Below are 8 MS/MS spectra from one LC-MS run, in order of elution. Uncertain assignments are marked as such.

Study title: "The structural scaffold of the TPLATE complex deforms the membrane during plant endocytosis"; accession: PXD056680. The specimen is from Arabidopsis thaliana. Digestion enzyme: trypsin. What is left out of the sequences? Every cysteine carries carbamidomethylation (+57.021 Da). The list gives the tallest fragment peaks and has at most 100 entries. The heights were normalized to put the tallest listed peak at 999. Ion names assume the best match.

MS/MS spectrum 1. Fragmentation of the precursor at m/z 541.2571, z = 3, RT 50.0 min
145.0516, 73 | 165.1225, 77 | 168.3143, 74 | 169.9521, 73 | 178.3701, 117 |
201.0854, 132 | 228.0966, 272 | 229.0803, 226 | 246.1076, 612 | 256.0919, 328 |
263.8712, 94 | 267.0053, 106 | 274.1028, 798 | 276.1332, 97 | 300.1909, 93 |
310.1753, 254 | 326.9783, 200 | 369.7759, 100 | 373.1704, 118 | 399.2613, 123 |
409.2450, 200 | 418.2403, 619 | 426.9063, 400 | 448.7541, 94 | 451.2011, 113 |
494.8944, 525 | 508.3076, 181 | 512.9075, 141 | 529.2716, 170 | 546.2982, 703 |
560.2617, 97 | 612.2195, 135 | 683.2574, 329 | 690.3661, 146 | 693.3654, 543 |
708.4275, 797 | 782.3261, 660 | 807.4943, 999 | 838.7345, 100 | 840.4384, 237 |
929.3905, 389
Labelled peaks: 418.2403 y4, 546.2982 y5 +Q, 693.3654 y6 +F, 840.4384 y7 +F, 612.2195 b5, 683.2574 b6 +A, 782.3261 b7 +V, 929.3905 b8 +F, 529.2716 y5-NH3
Candidates, best first:
  CQHGEAVFFQATAR (fairly confident)
PTMs: only the fixed ones; Theoretical neutral mass: 1620.7467 Da; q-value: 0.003; Neutral mass: 1620.749 Da

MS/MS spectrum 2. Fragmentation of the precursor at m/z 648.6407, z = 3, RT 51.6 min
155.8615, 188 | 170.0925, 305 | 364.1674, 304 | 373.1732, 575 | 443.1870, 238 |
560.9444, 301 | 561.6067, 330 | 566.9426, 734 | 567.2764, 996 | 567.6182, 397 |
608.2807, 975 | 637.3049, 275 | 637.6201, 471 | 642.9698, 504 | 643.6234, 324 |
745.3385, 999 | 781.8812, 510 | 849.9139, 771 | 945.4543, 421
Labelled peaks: 608.2807 y5, 745.3385 y6 +H, 373.1732 y6++, 945.4543 y8 +SI, 849.9139 y15++, 566.9426 y15+++, 364.1674 y6-H2O++, 567.2764 y15+++ 13C
Candidates, best first:
  NMHDSTLSLSIHTTCAR (fairly confident)
PTMs: only the fixed ones; Theoretical neutral mass: 1942.8989 Da; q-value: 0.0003; Neutral mass: 1942.900 Da

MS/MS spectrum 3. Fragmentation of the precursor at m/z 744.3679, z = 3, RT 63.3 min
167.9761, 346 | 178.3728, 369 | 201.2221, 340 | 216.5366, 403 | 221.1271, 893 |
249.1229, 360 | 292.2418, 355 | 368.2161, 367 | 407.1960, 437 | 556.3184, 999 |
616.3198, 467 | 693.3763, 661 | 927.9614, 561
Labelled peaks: 556.3184 y5, 693.3763 y6 +H, 927.9614 y17++, 249.1229 b2 +TF, 616.3198 y11-NH3++, 221.1271 a2
Candidates, best first:
  TFQGAETTM[+15.9949]QNLTVHPNIGR (tentative)
Neutral mass: 2230.082 Da

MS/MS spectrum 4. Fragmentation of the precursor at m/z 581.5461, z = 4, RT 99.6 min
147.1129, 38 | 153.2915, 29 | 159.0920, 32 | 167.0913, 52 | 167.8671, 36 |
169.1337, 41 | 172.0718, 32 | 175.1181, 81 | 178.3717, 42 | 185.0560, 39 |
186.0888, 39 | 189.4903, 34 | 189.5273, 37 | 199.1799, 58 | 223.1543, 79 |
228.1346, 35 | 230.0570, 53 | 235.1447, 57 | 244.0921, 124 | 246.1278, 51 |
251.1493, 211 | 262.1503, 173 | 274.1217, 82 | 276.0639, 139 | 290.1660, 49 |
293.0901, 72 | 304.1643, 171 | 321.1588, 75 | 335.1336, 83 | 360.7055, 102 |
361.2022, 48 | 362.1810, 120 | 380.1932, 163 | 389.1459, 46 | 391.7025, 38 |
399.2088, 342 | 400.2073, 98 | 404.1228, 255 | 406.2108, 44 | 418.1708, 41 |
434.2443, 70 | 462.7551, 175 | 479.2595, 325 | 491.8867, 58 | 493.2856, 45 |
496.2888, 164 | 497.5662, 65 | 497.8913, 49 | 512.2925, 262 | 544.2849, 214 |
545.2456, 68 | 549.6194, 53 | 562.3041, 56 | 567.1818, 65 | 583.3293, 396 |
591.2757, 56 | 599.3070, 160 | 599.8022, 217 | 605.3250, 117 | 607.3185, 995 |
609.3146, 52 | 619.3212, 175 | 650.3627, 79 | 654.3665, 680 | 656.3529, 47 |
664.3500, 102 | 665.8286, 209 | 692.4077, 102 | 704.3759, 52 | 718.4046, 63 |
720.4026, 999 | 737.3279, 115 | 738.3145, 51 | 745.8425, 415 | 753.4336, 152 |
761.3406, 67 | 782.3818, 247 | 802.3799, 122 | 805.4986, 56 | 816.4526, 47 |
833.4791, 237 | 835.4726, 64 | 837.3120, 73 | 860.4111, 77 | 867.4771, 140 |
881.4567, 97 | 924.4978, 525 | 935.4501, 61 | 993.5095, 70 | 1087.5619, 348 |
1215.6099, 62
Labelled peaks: 175.1181 y1 +R, 262.1503 y2 +S, 399.2088 y3 +H, 512.2925 y4 +L, 583.3293 y5 +A, 654.3665 y6 +A, 753.4336 y7 +V, 867.4771 y8 +N, 434.2443 y8++, 924.4978 y9 +G, 462.7551 y9++, 1087.5619 y10 +Y, 544.2849 y10++, 1215.6099 y11 +Q, 665.8286 y12++ +D, 745.8425 y13++ +C, 497.5662 y13+++, 802.3799 y14++ +L, 251.1493 b2 +HL, 380.1932 b3 +E, 479.2595 b4 +V, 607.3185 b5 +Q, 304.1643 b5++, 720.4026 b6 +L, 360.7055 b6++, 833.4791 b7 +L, 993.5095 b8 +C, 599.3070 y11-H2O++, 599.8022 y11-NH3++, 737.3279 y13-NH3++, 362.1810 b3-H2O, 816.4526 b7-NH3, 223.1543 a2, 692.4077 a6, 172.0718 internal-GN, 228.1346 internal-VQ, 244.0921 internal-DQ, 246.1278 internal-LC-CO, 274.1217 internal-LC, 276.0639 internal-CD, 335.1336 internal-YGN, 389.1459 internal-LCD, 404.1228 internal-CDQ, 567.1818 internal-CDQY
Candidates, best first:
  HLEVQLLCDQYGNVAALHSR (confident)
PTMs: only the fixed ones; Theoretical neutral mass: 2322.1539 Da; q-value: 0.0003; Neutral mass: 2322.155 Da

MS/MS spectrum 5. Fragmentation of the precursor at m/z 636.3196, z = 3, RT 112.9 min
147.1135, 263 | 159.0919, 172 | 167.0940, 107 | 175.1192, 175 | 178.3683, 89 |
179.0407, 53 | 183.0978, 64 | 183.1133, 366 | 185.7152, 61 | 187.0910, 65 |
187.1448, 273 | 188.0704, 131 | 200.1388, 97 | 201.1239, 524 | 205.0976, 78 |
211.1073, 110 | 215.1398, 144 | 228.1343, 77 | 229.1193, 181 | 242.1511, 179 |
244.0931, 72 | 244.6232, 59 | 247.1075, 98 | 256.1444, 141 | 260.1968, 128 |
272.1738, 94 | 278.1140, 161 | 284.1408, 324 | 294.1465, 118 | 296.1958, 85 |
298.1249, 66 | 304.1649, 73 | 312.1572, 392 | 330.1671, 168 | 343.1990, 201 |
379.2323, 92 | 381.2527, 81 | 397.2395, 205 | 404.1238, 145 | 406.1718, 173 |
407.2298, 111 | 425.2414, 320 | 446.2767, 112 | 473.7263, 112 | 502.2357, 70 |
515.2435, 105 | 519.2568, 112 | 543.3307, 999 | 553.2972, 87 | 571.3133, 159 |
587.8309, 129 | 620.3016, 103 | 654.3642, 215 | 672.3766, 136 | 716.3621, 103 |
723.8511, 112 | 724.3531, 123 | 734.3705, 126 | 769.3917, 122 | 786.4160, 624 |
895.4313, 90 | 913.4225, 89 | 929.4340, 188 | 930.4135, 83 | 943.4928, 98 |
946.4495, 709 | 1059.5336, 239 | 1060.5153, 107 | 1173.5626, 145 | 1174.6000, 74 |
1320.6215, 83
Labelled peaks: 147.1135 y1 +K, 260.1968 y2 +I, 446.2767 y3 +W, 543.3307 y4 +P, 672.3766 y5 +E, 786.4160 y6 +N, 946.4495 y7 +C, 473.7263 y7++, 1059.5336 y8 +L, 1173.5626 y9 +N, 229.1193 b2 +EV, 330.1671 b3 +T, 571.3133 b5 +IQ, 734.3705 b6 +Y, 654.3642 y5-H2O, 769.3917 y6-NH3, 723.8511 y11-H2O++, 211.1073 b2-H2O, 312.1572 b3-H2O, 425.2414 b4-H2O, 553.2972 b5-H2O, 716.3621 b6-H2O, 943.4928 b8-H2O, 201.1239 a2, 187.1448 internal-TI-CO, 200.1388 internal-NL-CO, 215.1398 internal-TI, 228.1343 internal-NL, 242.1511 internal-IQ, 244.0931 internal-NE, 256.1444 internal-PW-CO, 278.1140 internal-YN, 284.1408 internal-PW, 343.1990 internal-TIQ, 404.1238 internal-CNE, 406.1718 internal-QYN, 519.2568 internal-IQYN, 159.0919 imm W, 724.3531 y11-H2O++ 13C
Candidates, best first:
  EVTIQYNLCNEPWIK (confident)
PTMs: only the fixed ones; Theoretical neutral mass: 1905.9295 Da; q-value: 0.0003; Neutral mass: 1905.937 Da

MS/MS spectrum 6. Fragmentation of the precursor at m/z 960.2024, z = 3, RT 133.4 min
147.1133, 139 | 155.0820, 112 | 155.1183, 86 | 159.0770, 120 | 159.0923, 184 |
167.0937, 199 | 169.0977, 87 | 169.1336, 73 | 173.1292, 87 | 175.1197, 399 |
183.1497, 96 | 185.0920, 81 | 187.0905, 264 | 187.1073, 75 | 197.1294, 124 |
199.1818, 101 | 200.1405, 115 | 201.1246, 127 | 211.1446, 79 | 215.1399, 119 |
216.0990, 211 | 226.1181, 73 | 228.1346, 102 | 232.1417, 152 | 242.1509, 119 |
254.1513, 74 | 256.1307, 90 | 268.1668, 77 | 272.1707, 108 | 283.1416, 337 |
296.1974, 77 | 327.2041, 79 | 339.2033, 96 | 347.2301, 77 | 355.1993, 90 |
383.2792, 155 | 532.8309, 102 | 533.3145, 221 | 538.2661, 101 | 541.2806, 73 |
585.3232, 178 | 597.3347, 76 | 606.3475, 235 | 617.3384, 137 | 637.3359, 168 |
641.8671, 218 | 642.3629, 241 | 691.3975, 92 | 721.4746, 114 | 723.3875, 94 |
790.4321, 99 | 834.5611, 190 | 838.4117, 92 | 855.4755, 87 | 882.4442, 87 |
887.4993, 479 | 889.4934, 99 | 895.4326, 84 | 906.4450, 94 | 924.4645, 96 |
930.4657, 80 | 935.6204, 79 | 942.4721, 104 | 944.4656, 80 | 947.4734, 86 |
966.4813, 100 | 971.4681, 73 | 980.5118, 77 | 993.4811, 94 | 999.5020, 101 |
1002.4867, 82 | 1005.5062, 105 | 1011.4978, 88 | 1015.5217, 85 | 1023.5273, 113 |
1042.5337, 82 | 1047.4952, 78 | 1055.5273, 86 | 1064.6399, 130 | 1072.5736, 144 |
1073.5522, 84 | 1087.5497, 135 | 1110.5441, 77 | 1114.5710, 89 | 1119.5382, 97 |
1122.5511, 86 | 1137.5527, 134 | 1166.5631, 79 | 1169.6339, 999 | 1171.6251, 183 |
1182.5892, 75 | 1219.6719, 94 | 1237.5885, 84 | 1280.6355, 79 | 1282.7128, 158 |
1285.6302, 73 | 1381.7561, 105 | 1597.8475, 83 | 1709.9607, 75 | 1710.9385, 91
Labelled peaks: 147.1133 y1 +K, 347.2301 y3 +TV, 533.3145 y4 +W, 790.4321 y7 +SAV, 887.4993 y8 +P, 1072.5736 y10 +GQ, 1169.6339 y11 +P, 585.3232 y11++, 1171.6251 y22++, 383.2792 b3 +ILR, 721.4746 b7, 834.5611 b8 +I, 935.6204 b9 +T, 1064.6399 b10 +E, 532.8309 b10++, 606.3475 b11++ +M[+15.9949], 1282.7128 b12 +A, 641.8671 b12++, 691.3975 b13++ +V, 1709.9607 b16 +SQL, 855.4755 b16++, 597.3347 b11-H2O++, 199.1818 a2, 242.1509 internal-GLA, 256.1307 internal-PSA, 268.1668 internal-PGL, 283.1416 internal-PGQ, 339.2033 internal-QLP, 355.1993 internal-PSAV, 538.2661 internal-PGQPSA, 541.2806 internal-PSAVW, 159.0923 imm W, 642.3629 b12++ 13C
Candidates, best first:
  ILRPGLAITEM[+15.9949]AVSQLPGQPSAVWTVK (confident)
PTMs: oxidation on M11; Theoretical neutral mass: 2877.5786 Da; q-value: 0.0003; Neutral mass: 2877.585 Da

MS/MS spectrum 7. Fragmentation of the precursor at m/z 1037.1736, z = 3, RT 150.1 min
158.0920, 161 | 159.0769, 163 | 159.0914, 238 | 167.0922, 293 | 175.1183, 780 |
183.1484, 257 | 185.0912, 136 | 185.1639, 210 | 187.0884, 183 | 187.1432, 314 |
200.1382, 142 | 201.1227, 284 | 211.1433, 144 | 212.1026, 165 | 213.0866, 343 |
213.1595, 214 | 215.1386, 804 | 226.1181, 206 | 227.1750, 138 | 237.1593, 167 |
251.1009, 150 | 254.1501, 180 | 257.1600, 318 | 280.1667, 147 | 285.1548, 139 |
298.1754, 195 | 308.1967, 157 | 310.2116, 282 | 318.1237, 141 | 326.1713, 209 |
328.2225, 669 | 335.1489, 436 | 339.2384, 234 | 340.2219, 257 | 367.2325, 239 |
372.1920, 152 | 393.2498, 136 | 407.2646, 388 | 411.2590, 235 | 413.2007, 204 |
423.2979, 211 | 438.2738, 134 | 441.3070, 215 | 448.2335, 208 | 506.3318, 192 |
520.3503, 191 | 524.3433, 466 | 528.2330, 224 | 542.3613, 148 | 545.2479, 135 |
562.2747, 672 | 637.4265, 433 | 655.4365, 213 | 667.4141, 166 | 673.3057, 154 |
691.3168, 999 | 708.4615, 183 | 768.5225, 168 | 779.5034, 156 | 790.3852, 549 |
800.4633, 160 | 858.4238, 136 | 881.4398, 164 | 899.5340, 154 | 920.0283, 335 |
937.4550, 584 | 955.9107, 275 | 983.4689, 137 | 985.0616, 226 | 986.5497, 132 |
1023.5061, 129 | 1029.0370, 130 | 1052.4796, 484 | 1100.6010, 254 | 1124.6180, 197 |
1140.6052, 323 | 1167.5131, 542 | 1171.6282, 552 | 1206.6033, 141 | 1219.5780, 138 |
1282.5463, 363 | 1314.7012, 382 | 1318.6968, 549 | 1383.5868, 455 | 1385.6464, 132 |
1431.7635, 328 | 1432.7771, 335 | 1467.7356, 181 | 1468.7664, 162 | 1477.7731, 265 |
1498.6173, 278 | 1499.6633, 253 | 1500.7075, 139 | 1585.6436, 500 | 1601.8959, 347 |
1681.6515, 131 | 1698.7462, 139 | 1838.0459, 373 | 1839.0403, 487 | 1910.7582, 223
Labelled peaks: 175.1183 y1 +R, 335.1489 y2 +C, 448.2335 y3 +I, 562.2747 y4 +N, 691.3168 y5 +E, 790.3852 y6 +V, 937.4550 y7 +F, 1052.4796 y8 +D, 1167.5131 y9 +D, 1282.5463 y10 +D, 1383.5868 y11 +T, 1498.6173 y12 +D, 1585.6436 y13 +S, 1698.7462 y14 +L, 955.9107 y16++ +PD, 215.1386 b2 +TL, 328.2225 b3 +L, 441.3070 b4 +I, 542.3613 b5 +T, 655.4365 b6 +I, 768.5225 b7 +L, 158.0920 y1-NH3, 318.1237 y2-NH3, 545.2479 y4-NH3, 673.3057 y5-H2O, 310.2116 b3-H2O, 423.2979 b4-H2O, 524.3433 b5-H2O, 637.4265 b6-H2O, 187.1432 a2, 159.0769 internal-AS, 185.0912 internal-DP-CO, 201.1227 internal-LS, 213.0866 internal-DP, 227.1750 internal-LL, 326.1713 internal-PDL, 413.2007 internal-PDLS, 528.2330 internal-PDLSD
Candidates, best first:
  TLLITILAASSDPDLSDTDDDFVENICR (fairly confident)
PTMs: only the fixed ones; Theoretical neutral mass: 3108.4809 Da; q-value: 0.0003; Neutral mass: 3108.499 Da

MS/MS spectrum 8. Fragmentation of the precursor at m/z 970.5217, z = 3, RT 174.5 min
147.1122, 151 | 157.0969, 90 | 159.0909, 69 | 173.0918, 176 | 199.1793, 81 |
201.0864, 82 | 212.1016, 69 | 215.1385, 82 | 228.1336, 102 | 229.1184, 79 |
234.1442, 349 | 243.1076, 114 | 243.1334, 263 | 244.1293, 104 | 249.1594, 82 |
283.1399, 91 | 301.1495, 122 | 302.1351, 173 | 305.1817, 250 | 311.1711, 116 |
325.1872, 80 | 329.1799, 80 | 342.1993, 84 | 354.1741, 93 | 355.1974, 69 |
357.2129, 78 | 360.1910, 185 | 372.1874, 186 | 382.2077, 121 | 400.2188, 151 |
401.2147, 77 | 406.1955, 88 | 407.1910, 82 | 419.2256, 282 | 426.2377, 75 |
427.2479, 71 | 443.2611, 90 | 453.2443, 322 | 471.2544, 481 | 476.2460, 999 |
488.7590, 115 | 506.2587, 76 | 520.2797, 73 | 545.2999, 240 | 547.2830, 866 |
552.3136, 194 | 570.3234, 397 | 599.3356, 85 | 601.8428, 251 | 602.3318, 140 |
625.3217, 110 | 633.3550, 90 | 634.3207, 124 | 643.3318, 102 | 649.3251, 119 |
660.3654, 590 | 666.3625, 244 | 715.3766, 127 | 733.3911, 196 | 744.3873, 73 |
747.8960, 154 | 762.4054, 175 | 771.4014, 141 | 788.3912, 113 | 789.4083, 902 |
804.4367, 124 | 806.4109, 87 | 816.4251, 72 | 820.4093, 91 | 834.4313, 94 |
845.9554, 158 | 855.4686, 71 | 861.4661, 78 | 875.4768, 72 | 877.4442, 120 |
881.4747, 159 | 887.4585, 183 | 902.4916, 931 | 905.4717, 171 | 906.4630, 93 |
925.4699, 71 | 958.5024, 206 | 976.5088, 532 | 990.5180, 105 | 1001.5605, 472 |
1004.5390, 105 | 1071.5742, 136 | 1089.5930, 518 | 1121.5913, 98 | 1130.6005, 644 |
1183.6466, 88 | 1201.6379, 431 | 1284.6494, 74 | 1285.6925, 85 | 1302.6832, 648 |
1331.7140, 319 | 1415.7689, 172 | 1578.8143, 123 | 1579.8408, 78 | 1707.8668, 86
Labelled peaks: 147.1122 y1 +K, 234.1442 y2 +S, 305.1817 y3 +A, 419.2256 y4 +N, 476.2460 y5 +G, 547.2830 y6 +A, 660.3654 y7 +L, 789.4083 y8 +E, 902.4916 y9 +L, 1001.5605 y10 +V, 1130.6005 y11 +E, 1201.6379 y12 +A, 1302.6832 y13 +T, 1415.7689 y14 +L, 1707.8668 y16 +EY, 157.0969 b2 +VG, 228.1336 b3 +A, 329.1799 b4 +T, 400.2188 b5 +A, 471.2544 b6 +A, 570.3234 b7 +V, 733.3911 b8 +Y, 834.4313 b9 +T, 905.4717 b10 +A, 976.5088 b11 +A, 1089.5930 b12 +I, 1331.7140 b14 +LE, 401.2147 y4-H2O, 643.3318 y7-NH3, 771.4014 y8-H2O, 311.1711 b4-H2O, 382.2077 b5-H2O, 453.2443 b6-H2O, 552.3136 b7-H2O, 715.3766 b8-H2O, 816.4251 b9-H2O, 887.4585 b10-H2O, 958.5024 b11-H2O, 1071.5742 b12-H2O, 443.2611 a6, 173.0918 internal-AT, 201.0864 internal-AE, 215.1385 internal-LT, 229.1184 internal-EV, 243.1076 internal-AGN, 243.1334 internal-LE, 244.1293 internal-ATA, 301.1495 internal-GATA, 302.1351 internal-TAE, 342.1993 internal-EVL, 357.2129 internal-TAAI, 406.1955 internal-LEY, 407.1910 internal-YTAA
Candidates, best first:
  VGATAAVYTAAILEYLTAEVLELAGNASK (confident)
PTMs: none; Theoretical neutral mass: 2908.5434 Da; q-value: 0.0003; Neutral mass: 2908.543 Da